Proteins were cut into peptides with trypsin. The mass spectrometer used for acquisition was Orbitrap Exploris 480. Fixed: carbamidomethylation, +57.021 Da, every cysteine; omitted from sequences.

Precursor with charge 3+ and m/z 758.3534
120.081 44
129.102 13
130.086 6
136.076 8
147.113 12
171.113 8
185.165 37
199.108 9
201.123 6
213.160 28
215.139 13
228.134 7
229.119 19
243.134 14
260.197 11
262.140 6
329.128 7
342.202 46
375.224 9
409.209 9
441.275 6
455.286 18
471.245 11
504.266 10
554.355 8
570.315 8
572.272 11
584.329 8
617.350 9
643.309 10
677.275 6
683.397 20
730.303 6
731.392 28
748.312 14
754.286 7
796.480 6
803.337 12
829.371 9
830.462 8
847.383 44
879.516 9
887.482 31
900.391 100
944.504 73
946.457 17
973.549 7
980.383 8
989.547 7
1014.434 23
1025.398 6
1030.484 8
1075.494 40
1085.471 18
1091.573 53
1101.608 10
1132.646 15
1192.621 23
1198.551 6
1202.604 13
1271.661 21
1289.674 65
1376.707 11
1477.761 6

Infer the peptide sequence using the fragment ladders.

Precursor (3+) at m/z 758.3534: neutral mass 2272.038 Da.

The y series goes from the C-terminus, and its starting value is water plus a proton (19.018):
y1 147.113: +128.095 = K
y2 262.140: +115.027 = D
y3 409.209: +147.069 = F
y4 572.272: +163.063 = Y
y5 643.309: +71.037 = A
y6 803.337: +160.028 = C(+57.02)
y7 900.391: +97.054 = P
y8 1014.434: +114.043 = N
y9 1085.471: +71.037 = A
y10 1198.551: +113.080 = L/I
Between the last y ion and the whole peptide (MH+): 1074.49 = a gap, not read here

Beginning at a proton (1.007), read the b ions from the N-terminus:
b(n) 748.312: +747.305 = a gap, not read here
b(n) 847.383: +99.071 = V
b(n) 946.457: +99.074 = V
b(n) 1075.494: +129.037 = E

These steps get as far as {747.305}VVELANPCAYFDK, leaving the gaps open. L = Leu or Ile.

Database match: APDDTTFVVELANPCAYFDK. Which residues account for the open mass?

747.305 = APDDTTF (calculated 747.308)
The whole peptide comes to 2272.036 Da, against 2272.038 measured.

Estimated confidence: 0.99
Assignments:
- 120.081: imm(F)
- 129.102: y1-H2O
- 130.086: y1-NH3
- 136.076: imm(Y)
- 147.113: y1
- 262.140: y2
- 329.128: internal PCA
- 342.202: internal VEL
- 409.209: y3
- 572.272: y4
- 643.309: y5
- 677.275: internal PDDTTF
- 730.303: b7-H2O
- 748.312: b7
- 754.286: internal PCAYFD
- 803.337: y6
- 829.371: b8-H2O
- 847.383: b8
- 900.391: y7
- 946.457: b9
- 1014.434: y8
- 1075.494: b10
- 1085.471: y9
- 1198.551: y10